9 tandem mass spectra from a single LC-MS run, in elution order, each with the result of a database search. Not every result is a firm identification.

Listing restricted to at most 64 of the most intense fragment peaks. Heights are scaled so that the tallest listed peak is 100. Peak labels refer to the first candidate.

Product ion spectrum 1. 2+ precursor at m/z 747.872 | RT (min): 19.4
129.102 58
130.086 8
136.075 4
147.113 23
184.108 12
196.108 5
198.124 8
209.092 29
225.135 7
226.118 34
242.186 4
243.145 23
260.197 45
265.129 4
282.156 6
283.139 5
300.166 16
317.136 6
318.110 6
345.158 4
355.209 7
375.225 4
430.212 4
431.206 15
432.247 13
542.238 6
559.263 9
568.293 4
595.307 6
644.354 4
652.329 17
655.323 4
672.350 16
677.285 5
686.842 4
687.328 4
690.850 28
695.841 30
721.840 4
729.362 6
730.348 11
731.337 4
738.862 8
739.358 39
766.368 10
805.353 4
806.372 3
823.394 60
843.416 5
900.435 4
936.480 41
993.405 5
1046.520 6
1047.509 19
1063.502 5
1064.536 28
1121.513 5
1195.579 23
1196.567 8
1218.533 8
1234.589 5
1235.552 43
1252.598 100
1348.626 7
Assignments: 129.10 y1-H2O, 130.09 y1-NH3, 136.08 Imm-Y, 147.11 y1, 243.15 y2-H2O, 430.21 b4, 738.86 precursor-H2O++, 739.36 precursor-NH3++, 993.41 b10, 1047.51 y10-H2O, 1234.59 b12, 1348.63 b13
Best hit: GMQLGNGYGDLKNK
P(correct): 0.60

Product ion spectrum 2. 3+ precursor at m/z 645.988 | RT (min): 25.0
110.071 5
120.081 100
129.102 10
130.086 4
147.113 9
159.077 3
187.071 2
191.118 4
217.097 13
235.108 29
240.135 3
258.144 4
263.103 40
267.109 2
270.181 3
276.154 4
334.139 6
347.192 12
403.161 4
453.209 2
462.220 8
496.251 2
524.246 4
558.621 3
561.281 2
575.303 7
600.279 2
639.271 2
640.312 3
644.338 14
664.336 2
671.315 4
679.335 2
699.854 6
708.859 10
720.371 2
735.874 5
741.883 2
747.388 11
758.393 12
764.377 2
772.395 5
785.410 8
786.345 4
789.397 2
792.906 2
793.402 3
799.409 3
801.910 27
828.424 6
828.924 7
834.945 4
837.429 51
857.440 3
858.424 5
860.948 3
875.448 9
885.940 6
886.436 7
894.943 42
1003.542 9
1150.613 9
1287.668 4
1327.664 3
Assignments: 110.07 Imm-H, 120.08 Imm-F, 129.10 y1-H2O, 130.09 y1-NH3, 147.11 y1, 159.08 int. AS, 187.07 int. DA, 235.11 a2, 258.14 y2-H2O, 263.10 b2, 267.11 int. EH, 276.15 y2, 334.14 b3, 347.19 y3, 403.16 b4-H2O, 453.21 int. SVEH, 462.22 y4, 558.62 y15+++, 575.30 y5, 640.31 precursor-NH3+++, 644.34 y11++, 699.85 y12-H2O++, 708.86 y12++, 747.39 y7, 758.39 y13++, 786.35 b7, 792.91 y14-H2O++, 793.40 y14-NH3++, 801.91 y14++, 828.42 y15-H2O++, 828.92 y15-H2O++ isotope, 837.43 y15++, 857.44 y8-H2O, 858.42 y8-NH3, 875.45 y8, 885.94 y16-H2O++, 886.44 y16-NH3++, 894.94 y16++, 1003.54 y9, 1150.61 y10, 1287.67 y11
Best hit: FDASVEHFKQTALDAEK
P(correct): 0.99
Modifications: none
Molecular formula: C86H130N22O29

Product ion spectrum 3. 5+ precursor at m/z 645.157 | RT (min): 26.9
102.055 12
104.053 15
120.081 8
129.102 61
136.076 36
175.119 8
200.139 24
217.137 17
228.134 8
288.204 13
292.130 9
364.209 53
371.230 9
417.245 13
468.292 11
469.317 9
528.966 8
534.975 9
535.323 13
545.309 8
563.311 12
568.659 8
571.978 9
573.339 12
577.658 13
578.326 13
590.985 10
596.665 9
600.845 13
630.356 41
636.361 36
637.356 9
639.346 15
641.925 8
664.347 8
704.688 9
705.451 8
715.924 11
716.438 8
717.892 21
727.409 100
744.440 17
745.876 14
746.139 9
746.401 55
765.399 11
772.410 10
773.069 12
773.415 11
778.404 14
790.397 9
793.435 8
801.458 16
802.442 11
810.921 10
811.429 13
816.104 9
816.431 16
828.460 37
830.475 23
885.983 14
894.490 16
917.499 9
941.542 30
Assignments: 102.06 Imm-E, 104.05 Imm-M, 136.08 Imm-Y, 175.12 y1, 200.14 a2, 228.13 b2, 288.20 y2, 292.13 int. GYA, 364.21 y7++, 417.25 y3, 469.32 b4, 535.32 y10++, 573.34 y5, 577.66 b16+++, 596.67 b17+++, 600.85 y11++, 630.36 y6, 636.36 y12++, 705.45 b6, 715.92 b13++, 717.89 y13++, 727.41 y7, 744.44 b14++, 746.40 y14++, 801.46 b15++, 810.92 y15++, 811.43 y8-NH3, 828.46 y8, 885.98 b17-NH3++, 894.49 b17++, 941.54 y9
Best hit: NLKIVHEQKVAGLGNEGYAMKLTPGGVELR
P(correct): 0.99
Modifications: none
Molecular formula: C142H237N41O42S

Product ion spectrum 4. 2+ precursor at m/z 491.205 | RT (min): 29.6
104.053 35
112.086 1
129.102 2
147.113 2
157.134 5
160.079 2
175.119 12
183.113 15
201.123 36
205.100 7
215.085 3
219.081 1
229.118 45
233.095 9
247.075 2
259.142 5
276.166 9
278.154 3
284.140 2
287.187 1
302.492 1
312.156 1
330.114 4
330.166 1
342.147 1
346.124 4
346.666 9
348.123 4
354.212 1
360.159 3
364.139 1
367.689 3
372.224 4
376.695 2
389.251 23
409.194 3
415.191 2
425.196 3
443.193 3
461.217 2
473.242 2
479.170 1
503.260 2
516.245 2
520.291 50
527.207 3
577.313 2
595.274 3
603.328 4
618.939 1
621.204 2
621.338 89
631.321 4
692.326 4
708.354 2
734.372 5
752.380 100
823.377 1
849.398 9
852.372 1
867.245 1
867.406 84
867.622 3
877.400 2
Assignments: 104.05 Imm-M, 129.10 y1-H2O, 147.11 y1, 278.15 y2, 346.67 y5++, 409.19 y3, 595.27 y4, 692.33 y5
Best hit: EGCPWMMK
P(correct): 0.90
Modifications: none
Molecular formula: C42H64N10O11S3
Probably co-isolated: LDMTMLTR [z=2] - 175.12 y1, 229.12 b2, 276.17 y2, 360.16 b3, 389.25 y3, 520.29 y4, 621.34 y5, 752.38 y6, 867.41 y7

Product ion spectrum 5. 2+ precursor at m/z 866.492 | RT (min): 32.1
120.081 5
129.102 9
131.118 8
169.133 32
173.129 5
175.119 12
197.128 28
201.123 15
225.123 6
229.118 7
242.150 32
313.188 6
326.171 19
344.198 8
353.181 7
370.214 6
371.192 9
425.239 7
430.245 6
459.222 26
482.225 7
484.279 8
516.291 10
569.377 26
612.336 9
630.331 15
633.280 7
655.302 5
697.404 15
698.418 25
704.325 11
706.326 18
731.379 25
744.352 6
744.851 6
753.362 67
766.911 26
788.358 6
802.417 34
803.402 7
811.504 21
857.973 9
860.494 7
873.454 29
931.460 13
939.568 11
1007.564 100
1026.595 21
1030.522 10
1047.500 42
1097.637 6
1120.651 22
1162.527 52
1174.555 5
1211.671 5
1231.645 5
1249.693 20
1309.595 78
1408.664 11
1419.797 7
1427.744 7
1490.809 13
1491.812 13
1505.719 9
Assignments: 175.12 y1, 225.12 b2-NH3, 242.15 b2, 313.19 b3, 353.18 b4-NH3, 370.21 b4, 371.19 int. AGLE, 430.25 y4, 612.34 b6, 697.40 y7, 857.97 precursor-NH3++, 1007.56 y10, 1120.65 y11, 1249.69 y12, 1419.80 y14
Best hit: LQAGLELPVNPAVASPR
P(correct): 0.99
Modifications: none
Molecular formula: C77H130N22O23

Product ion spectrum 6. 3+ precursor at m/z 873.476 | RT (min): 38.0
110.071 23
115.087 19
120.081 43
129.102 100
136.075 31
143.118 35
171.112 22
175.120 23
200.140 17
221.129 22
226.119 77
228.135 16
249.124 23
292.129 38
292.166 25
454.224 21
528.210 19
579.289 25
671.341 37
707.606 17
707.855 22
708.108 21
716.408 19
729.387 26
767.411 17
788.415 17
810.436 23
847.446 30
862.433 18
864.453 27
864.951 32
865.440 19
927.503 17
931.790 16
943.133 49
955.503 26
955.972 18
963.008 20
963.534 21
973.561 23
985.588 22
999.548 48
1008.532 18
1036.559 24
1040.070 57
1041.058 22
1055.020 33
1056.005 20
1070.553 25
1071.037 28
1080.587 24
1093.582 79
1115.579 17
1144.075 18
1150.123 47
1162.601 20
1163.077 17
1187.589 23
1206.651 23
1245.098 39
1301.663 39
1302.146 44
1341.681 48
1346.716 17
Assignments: 120.08 Imm-F, 129.10 y1-H2O, 136.08 Imm-Y, 200.14 y2-H2O, 221.13 a2, 249.12 b2, 810.44 b14++, 999.55 y10, 1040.07 y20++
Best hit: TFYKPALAELEKLDPQDASGILAK
P(correct): 0.60

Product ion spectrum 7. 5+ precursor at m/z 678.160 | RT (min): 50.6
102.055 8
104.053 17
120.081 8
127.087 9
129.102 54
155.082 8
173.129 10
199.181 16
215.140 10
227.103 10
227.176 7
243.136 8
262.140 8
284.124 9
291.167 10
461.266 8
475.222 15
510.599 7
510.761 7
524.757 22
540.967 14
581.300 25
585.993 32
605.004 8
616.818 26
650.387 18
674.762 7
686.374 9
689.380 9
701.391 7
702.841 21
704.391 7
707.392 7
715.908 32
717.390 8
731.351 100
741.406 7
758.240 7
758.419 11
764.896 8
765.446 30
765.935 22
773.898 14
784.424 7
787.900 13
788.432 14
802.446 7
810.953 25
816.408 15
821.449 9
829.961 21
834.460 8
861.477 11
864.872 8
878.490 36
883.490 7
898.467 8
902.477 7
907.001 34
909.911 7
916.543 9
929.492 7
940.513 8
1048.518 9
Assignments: 102.06 Imm-E, 104.05 Imm-M, 127.09 int. GP-CO, 129.10 y1-H2O, 155.08 int. GP, 227.10 int. PE, 284.12 int. GPE, 291.17 y3, 461.27 y5, 475.22 b8++, 524.76 b9++, 581.30 b10++, 585.99 y17+++, 605.00 y18+++, 616.82 b11++, 650.39 y13++, 674.76 precursor-NH3^5, 689.38 y7, 702.84 b13++, 707.39 y14-NH3++, 715.91 y14++, 731.35 b14++, 765.45 y15++, 787.90 b15++, 816.41 b16++, 821.45 y16-NH3++, 829.96 y16++, 878.49 y17++, 907.00 y18++, 916.54 y9, 1048.52 b9
Best hit: SEHHHHIAVLAGDGIGPEVMAQALKVLDAVSGK
P(correct): 0.99
Modifications: none
Molecular formula: C148H240N44O45S

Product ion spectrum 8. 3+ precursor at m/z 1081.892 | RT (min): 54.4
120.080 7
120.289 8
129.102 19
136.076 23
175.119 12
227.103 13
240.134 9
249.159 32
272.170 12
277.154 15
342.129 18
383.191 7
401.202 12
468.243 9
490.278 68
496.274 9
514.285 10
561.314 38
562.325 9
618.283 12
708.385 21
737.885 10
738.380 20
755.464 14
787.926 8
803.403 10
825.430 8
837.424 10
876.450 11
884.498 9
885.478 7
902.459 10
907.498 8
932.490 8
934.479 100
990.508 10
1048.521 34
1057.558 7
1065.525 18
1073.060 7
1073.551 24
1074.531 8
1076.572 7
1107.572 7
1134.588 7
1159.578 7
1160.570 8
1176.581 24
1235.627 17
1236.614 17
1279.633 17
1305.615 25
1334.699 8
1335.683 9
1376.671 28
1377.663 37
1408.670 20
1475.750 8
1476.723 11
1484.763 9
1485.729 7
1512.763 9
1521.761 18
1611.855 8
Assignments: 120.08 Imm-F, 136.08 Imm-Y, 175.12 y1, 227.10 int. PE, 249.16 a2, 277.15 b2, 342.13 int. PED, 401.20 int. TVAE, 490.28 y4, 561.31 y5, 618.28 b5, 708.39 y6, 738.38 y13++, 825.43 b15-H2O++, 837.42 y7, 876.45 b16-NH3++, 934.48 y8, 1048.52 y9, 1074.53 y20-NH3++, 1176.58 y10, 1305.62 y11, 1376.67 y12, 1377.66 y12 isotope, 1475.75 y13
Best hit: YLPEDYLGKVYGIVGTVAEQNPEFAPFAR
P(correct): 0.90
Modifications: none
Molecular formula: C152H223N35O44

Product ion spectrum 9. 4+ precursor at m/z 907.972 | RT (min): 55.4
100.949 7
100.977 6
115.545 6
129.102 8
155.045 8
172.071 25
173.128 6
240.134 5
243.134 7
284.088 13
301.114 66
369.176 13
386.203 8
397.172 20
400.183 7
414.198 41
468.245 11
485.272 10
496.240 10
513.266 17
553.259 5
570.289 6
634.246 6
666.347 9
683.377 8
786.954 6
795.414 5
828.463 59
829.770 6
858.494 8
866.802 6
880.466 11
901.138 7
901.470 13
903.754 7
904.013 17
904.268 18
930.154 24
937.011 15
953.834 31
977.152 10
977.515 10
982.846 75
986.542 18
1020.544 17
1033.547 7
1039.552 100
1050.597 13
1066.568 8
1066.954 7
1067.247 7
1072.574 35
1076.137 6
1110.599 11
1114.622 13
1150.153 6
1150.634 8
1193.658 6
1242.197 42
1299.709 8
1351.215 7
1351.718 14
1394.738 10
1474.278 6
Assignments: 155.05 b2-NH3, 172.07 b2, 243.13 int. EL, 284.09 b3-NH3, 301.11 b3, 386.20 a4, 397.17 b4-NH3, 414.20 b4, 485.27 a5, 496.24 b5-NH3, 513.27 b5, 553.26 b6-NH3, 570.29 b6, 666.35 b7-NH3, 683.38 b7, 795.41 y13++, 828.46 y22+++, 866.80 y23+++, 880.47 y15++, 901.14 y24+++, 901.47 y24+++ isotope, 930.15 y25+++, 937.01 y16++, 953.83 y26+++, 982.85 y27+++, 986.54 y17++, 1020.54 b21++, 1039.55 y29+++, 1050.60 y18++, 1072.57 y30+++, 1114.62 y19++, 1150.15 y20++, 1193.66 y21++, 1242.20 y22++, 1299.71 y23++, 1351.22 y24++, 1351.72 y11, 1394.74 y25++
Best hit: GNELVGLSASCDPSAQKVLAVTHTMISRFLEQAR
P(correct): 0.99
Modifications: none
Molecular formula: C155H258N46O50S2

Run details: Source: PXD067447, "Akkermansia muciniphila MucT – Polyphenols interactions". The sample comes from Akkermansia muciniphila ATCC BAA-835. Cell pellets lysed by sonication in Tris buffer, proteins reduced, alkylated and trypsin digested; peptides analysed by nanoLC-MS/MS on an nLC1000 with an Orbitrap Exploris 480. Conditions of this sample: strain: MucT (ATCC BAA-835); material: cells; medium: basal medium; treatment: vehicle control; time: 12 h. Digestion was done with trypsin. Measured on Orbitrap Exploris 480 (HCD).